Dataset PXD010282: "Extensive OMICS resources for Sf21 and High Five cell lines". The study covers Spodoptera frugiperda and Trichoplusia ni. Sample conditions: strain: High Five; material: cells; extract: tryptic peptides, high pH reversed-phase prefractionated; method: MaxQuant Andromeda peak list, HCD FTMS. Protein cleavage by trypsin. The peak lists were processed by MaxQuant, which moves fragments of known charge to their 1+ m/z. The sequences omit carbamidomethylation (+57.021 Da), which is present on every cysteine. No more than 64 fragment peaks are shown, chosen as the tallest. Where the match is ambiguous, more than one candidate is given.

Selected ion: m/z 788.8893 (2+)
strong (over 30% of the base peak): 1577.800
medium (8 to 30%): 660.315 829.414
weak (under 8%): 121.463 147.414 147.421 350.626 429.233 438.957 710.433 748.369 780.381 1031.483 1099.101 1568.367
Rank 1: VTFRDEPGEGSGVAR
Confidence: 0.60
Also possible: none of these, 0.40
Observed mass: 1575.764 Da
Marked peaks: 748.37 -> b6; 780.38 -> precursor-NH3 2+; 829.41 -> y9; 1031.48 -> b9